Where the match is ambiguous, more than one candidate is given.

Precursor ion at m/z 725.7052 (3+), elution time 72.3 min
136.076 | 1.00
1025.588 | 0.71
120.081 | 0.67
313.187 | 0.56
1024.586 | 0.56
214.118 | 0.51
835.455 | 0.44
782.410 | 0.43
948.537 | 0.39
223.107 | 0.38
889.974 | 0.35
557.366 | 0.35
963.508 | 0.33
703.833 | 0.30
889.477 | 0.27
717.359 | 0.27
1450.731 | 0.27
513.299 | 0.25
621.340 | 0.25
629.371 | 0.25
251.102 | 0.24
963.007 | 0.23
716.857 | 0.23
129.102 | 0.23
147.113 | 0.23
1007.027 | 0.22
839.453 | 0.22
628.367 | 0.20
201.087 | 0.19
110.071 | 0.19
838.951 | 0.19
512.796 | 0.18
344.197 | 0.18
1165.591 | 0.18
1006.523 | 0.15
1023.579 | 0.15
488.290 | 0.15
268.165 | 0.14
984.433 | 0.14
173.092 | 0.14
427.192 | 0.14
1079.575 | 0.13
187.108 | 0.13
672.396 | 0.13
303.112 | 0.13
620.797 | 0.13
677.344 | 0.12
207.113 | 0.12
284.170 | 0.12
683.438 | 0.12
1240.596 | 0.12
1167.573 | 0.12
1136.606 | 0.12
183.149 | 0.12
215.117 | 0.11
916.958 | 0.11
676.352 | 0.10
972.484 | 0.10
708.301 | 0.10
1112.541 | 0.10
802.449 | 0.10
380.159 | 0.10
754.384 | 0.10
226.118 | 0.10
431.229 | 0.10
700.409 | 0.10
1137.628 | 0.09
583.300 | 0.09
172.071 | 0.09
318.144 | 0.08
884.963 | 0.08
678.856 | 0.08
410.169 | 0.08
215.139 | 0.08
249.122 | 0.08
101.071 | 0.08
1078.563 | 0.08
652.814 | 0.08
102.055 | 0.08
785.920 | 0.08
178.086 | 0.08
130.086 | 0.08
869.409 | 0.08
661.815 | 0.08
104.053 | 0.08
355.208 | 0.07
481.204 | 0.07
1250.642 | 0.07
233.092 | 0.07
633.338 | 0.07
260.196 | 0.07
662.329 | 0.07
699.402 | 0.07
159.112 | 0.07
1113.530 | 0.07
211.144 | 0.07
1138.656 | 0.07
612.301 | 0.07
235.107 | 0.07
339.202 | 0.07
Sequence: YSFTLLPLGAKDDAAEQAHK
Match confidence: very strong, 99%
Intensity explained: 44% | Backbone bonds with an ion: 16 of 19 | Observed mass: 2174.094 Da | Order taken from the database: G9-A10, E16-Q17
Marked peaks: y1 at 147.11; y2 at 284.17; y3 at 355.21; y7 at 754.38; y8 at 869.41; y9 at 984.43; y10 at 1112.54; y12 at 1240.60; y12++ at 620.80; y13++ at 677.34; y14 at 1450.73; y16++ at 838.95; y17++ at 889.48; y18++ at 963.01; y19++ at 1006.52; b2 at 251.10; b5 at 612.30; b15++ at 782.41; y1-H2O at 129.10; y1-NH3 at 130.09; y14-H2O++ at 716.86; y14-NH3++ at 717.36; b2-H2O at 233.09; b3-H2O at 380.16; b4-H2O at 481.20; a2 at 223.11; internal-PLG at 268.17; internal-PLGA at 339.20; Q immonium at 101.07; E immonium at 102.06; H immonium at 110.07; F immonium at 120.08; Y immonium at 136.08; y16++ isotope at 839.45; y17++ isotope at 889.97; y18++ isotope at 963.51; y19++ isotope at 1007.03
Probably co-isolated: AENGMIYDPVTIK (2+), giving b2 at 201.09; y2 at 260.20; y5 at 557.37; y6 at 672.40; y7 at 835.46; y8 at 948.54; y9 at 1079.58; y10 at 1136.61; y11 at 1250.64

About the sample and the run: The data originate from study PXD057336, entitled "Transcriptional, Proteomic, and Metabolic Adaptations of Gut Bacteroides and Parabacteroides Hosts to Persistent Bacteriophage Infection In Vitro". Digestion enzyme: trypsin. MS instrument: Orbitrap Exploris 480 | fragmentation: HCD.